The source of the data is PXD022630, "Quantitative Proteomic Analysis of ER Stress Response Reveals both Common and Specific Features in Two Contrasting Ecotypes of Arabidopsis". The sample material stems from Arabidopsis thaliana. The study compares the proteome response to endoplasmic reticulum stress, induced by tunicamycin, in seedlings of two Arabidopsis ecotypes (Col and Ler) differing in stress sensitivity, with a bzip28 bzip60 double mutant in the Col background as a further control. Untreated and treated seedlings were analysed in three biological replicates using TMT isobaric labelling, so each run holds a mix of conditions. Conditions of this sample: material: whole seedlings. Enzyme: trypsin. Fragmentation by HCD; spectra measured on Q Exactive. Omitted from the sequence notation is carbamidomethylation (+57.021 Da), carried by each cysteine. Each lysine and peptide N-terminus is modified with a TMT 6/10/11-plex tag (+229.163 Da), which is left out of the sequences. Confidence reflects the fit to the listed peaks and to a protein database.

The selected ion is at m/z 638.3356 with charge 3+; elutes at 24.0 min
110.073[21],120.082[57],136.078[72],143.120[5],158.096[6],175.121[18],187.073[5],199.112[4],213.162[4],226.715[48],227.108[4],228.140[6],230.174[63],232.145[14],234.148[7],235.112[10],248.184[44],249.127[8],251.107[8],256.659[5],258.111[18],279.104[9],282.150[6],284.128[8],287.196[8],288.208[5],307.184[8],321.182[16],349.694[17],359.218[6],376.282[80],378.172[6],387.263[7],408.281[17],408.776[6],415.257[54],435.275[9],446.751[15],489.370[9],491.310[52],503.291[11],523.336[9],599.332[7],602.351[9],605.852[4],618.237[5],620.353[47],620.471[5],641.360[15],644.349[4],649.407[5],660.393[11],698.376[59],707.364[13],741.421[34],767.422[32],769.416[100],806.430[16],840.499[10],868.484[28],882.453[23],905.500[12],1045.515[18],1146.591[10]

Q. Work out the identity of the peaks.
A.
ion	m/z
b6	769.416
y1	376.282
imm Y	136.078
intact tag	230.174
b5	698.376
imm F	120.082
b2	415.257
y2	491.310
y3	620.353
a6	741.421
y4	767.422
b7	868.484
y5	882.453
y6	1045.515
int EGA	258.111
b4	641.360
a7	840.499
y3-H2O	602.351
int YD	279.104
int YD-CO	251.107
b1	287.196
int PEG	284.128
a2	387.263
int VYD	378.172
int GAV	228.140
int EG	187.073
int PE	227.108
int PE-CO	199.112

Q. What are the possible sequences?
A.
* GQPEGAVYDFEDK	confident

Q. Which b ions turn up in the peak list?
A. b1, b2, b4, b5, b6 and b7.

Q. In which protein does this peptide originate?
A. Serine hydroxymethyltransferase 4 (SHM4, O23254), residues 266 to 278; number of other genes with the same peptide: 2.

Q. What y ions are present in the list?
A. y1, y2, y3, y4, y5 and y6.